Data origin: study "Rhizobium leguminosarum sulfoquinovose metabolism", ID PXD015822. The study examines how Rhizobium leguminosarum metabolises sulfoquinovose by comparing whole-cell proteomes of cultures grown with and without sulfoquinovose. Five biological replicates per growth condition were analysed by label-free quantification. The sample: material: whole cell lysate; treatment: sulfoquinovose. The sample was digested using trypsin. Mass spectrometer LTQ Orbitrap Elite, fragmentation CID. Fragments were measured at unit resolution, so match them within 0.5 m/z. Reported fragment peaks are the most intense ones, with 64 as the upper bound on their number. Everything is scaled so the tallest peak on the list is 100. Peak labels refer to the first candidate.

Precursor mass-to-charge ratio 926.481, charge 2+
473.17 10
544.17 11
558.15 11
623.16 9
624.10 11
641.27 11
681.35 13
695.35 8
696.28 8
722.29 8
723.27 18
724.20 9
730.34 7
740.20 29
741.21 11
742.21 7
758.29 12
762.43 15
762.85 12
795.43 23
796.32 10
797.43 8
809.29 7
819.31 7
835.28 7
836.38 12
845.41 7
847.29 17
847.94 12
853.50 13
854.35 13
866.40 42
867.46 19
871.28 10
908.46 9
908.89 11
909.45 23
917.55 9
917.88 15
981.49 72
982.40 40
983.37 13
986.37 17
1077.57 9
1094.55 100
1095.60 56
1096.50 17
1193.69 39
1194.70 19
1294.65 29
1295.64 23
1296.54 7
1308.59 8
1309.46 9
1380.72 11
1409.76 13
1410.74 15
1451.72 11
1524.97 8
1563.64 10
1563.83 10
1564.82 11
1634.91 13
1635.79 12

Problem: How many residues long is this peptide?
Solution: Residue count: 19.

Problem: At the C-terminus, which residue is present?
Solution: The residue is lysine (K).

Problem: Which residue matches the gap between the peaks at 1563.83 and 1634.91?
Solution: The gap is 71.08, which matches alanine (A), residue mass 71.04.

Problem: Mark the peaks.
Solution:
473.17,y5
681.35,y7
795.43,y8
866.40,y9
981.49,y10
1094.55,y11
1193.69,y12
1294.65,y13
1409.76,y14
762.43,y15++
819.31,y16++
558.15,b6
758.29,b8
986.37,b10
1308.59,b13
1563.83,b16
1634.91,b17
1077.57,y11-NH3
641.27,b7-H2O
854.35,b9-NH3
730.34,a8
853.50,b9-H2O or b18++
917.55,precursor-H2O++
796.32,y8 isotope
867.46,y9 isotope
982.40,y10 isotope
1095.60,y11 isotope
1194.70,y12 isotope
1295.64,y13 isotope
1564.82,b16 isotope
1635.79,b17 isotope

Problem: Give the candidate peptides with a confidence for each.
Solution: {"TGGLNDTVIDANHAALAAK": "firm, 99%"}

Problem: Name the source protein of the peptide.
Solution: Glycogen synthase (glgA, B5ZQ47, Rhizobium leguminosarum), residues 397 to 415; the same sequence is also encoded elsewhere (other genes: 1).

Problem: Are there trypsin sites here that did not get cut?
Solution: No site was missed.

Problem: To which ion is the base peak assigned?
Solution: m/z: 1094.55 | Ion: y11 | Description: the last 11 residues (IDANHAALAAK), charge 1+

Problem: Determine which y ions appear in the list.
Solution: y5, y7, y8, y9, y10, y11, y12, y13, y14, y15 and y16.